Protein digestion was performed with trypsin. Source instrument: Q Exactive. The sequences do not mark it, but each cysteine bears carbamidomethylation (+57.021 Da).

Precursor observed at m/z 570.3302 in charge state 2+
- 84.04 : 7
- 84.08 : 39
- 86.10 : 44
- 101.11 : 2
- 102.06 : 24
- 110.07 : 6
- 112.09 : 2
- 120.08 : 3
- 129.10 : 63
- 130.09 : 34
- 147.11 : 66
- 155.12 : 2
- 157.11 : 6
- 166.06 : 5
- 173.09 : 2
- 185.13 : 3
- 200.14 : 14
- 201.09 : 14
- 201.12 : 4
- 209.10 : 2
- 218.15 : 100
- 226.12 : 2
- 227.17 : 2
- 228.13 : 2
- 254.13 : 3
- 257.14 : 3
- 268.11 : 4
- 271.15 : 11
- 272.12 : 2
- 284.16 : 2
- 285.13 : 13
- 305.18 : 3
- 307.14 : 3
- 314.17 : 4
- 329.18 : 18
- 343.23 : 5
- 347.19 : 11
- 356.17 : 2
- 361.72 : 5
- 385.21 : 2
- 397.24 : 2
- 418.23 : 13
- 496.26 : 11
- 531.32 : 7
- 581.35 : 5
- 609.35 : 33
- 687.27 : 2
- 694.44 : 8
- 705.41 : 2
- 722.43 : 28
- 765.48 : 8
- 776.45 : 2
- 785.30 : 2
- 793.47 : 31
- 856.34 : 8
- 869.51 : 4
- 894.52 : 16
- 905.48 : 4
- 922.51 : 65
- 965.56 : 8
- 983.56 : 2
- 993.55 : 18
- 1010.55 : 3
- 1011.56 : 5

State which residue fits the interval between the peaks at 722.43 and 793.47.
gap=71.04; residue=alanine (A); residue mass=71.04

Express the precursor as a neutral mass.
By the relation M = (m/z − 1.00728) × 2, M is 1138.646 Da.

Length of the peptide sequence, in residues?
10 residues long.

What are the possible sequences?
{"RNPQLLAEAK": 0.99}

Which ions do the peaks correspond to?
Imm-E-H2O: 84.04
Imm-K-NH3: 84.08
Imm-L/I: 86.10
Imm-K: 101.11
Imm-E: 102.06
Imm-R-NH3: 112.09
y1-H2O: 129.10
y1-NH3: 130.09
y1: 147.11
int. AE-CO: 173.09
int. LA: 185.13
y2-H2O: 200.14
int. AE: 201.09
y2-NH3: 201.12
y2: 218.15
int. PQ: 226.12
int. LL: 227.17
b2-NH3: 254.13
b2: 271.15
int. AEA: 272.12
b5++: 305.18
int. LAE: 314.17
y3-H2O: 329.18
y3: 347.19
b6++: 361.72
int. LAEA: 385.21
b7++: 397.24
y4: 418.23
b4: 496.26
y5: 531.32
a5: 581.35
b5: 609.35
a6: 694.44
b6-NH3: 705.41
b6: 722.43
a7: 765.48
b7-NH3: 776.45
b7: 793.47
y8: 869.51
a8: 894.52
b8-NH3: 905.48
b8: 922.51
a9: 965.56
y9: 983.56
b9: 993.55

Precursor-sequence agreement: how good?
By calculation the m/z is 570.3302, which means an error of 0.0 ppm.